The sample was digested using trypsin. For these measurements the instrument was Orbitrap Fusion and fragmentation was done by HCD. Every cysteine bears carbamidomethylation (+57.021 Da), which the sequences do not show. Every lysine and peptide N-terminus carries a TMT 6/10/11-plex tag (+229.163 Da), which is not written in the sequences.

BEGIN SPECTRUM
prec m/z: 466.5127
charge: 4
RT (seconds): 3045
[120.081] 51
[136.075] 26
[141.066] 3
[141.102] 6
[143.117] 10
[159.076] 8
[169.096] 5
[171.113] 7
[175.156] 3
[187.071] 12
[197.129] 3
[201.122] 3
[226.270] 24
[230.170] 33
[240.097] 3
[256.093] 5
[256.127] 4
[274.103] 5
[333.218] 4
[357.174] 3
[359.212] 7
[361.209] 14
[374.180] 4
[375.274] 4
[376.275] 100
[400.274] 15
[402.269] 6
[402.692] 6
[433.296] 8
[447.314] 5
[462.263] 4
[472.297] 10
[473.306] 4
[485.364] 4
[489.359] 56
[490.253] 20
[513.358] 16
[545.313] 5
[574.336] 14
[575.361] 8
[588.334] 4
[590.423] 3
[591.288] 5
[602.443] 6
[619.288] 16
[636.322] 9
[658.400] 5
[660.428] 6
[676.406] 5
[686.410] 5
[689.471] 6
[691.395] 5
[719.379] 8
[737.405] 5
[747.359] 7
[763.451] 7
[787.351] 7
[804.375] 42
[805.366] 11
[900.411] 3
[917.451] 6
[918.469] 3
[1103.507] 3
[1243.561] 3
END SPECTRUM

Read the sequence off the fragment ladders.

Neutral mass 1862.022 Da (precursor m/z 466.5127, 4+).

From a start of water plus a proton (19.018), the y ions read from the C-terminal end:
y1 376.275: +357.257 = K(+229.16)
y2 489.359: +113.084 = L/I
y3 602.443: +113.084 = L/I
y4 689.471: +87.028 = S
From the last y ion to the whole peptide (MH+): 1173.56 = an unassigned stretch

b ions read from the N-terminal end; the starting point is a proton (1.007):
b1 361.209: +360.202 = M with the terminal +229.16
b2 490.253: +129.044 = E
b3 619.288: +129.035 = E
b4 747.359: +128.071 = Q
b5 804.375: +57.016 = G
b6 917.451: +113.076 = L/I

From b 917.451, y 689.471 and the neutral mass: 257.11 = a gap that may be A + W, or E + Q (this step gives no order)

Reading, N- to C-terminus: MEEQGL[257.11 Da]SLLK (unresolved stretches are given as masses). L is written for L/I.

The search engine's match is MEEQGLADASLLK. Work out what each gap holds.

257.11 Da is ADA, whose residues add up to 257.101.
Calculated mass 1862.022 Da; observed 1862.022 Da.

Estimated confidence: 99%
Assignments: y1+ = 376.275 | y2+ = 489.359 | b5+ = 804.375 | tag ion = 230.170 | b2+ = 490.253 | b3+ = 619.288 | b1+ = 361.209 | internal AD = 187.071 | internal GL-CO = 143.117 | internal AS = 159.076 | b4+ = 747.359 | b5-NH3+ = 787.351 | internal GL = 171.113 | b6+ = 917.451 | y3+ = 602.443 | y4+ = 689.471 | internal DAS-H2O = 256.093 | internal DAS = 274.103 | a1+ = 333.218 | internal AS-H2O = 141.066 | internal GLAD = 357.174 | internal SL = 201.122